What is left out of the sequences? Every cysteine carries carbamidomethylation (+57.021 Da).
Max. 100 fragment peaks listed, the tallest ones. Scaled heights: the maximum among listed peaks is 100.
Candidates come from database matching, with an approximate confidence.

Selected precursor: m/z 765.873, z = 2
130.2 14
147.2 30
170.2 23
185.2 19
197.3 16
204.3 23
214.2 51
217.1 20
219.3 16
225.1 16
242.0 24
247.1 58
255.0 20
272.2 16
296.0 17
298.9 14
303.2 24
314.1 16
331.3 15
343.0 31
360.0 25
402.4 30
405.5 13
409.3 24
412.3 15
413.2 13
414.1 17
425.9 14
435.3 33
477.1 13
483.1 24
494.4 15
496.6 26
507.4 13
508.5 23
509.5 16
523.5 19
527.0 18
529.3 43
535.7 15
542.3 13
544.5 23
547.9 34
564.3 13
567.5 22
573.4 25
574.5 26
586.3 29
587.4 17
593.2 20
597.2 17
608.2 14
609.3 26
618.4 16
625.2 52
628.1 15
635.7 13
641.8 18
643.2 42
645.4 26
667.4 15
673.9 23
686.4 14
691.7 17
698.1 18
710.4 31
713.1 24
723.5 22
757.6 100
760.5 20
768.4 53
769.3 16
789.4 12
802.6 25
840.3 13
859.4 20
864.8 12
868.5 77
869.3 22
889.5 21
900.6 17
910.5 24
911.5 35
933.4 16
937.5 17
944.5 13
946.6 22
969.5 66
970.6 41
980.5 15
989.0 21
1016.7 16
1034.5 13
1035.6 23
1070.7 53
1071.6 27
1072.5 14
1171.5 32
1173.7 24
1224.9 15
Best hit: MDLTTTTTHWAPR
Estimated confidence: high
Calculated mass: 1529.7297 Da
Bonds covered: 7 of 12
Stretches of unproven order: M1-D2, T7-H9, W10-A11, P12-R13
Assigned peaks: 247.1 b2, 272.2 y2, 360.0 b3, 529.3 y4, 643.2 y11++, 645.4 b6-H2O, 868.5 y7, 969.5 y8, 970.6 y8 iso1, 1070.7 y9, 1071.6 y9 iso1, 1171.5 y10

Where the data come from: Source species: Methylorubrum extorquens PA1. For digestion, trypsin was used. Instrument used: Orbitrap Fusion. Fragmentation used: HCD. MS2 resolution: low (0.5 m/z tolerance).